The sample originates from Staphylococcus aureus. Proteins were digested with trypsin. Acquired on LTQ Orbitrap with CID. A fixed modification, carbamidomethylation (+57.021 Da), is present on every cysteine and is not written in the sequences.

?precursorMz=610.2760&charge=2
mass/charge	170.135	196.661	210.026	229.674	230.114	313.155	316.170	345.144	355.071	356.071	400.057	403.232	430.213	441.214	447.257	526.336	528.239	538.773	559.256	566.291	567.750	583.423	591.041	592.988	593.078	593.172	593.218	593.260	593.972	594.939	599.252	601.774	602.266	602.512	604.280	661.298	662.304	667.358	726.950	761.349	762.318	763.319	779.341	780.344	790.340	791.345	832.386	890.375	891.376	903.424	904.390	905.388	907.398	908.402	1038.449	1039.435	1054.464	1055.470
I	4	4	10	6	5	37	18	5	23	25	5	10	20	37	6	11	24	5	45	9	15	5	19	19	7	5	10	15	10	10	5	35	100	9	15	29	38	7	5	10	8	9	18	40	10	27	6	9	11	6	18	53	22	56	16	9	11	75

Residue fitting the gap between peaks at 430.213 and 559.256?
Measured gap 129.043 versus residue mass 129.043: a match to glutamate (E).

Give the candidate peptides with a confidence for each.
AMLNEGYQFF (99%)

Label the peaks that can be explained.
313.155 = y2, 441.214 = y3, 604.280 = y4, 661.298 = y5, 790.340 = y6, 904.390 = y7, 316.170 = b3, 430.213 = b4, 559.256 = b5, 779.341 = b7, 907.398 = b8, 1054.464 = b9, 599.252 = b6-NH3, 762.318 = b7-NH3, 890.375 = b8-NH3

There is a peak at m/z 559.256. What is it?
The m/z 559.256 peak is b5, meaning the first 5 residues (AMLNE), charge 1+.

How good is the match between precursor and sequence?
That is an error of -0.4 ppm, since the calculated m/z is 610.2762.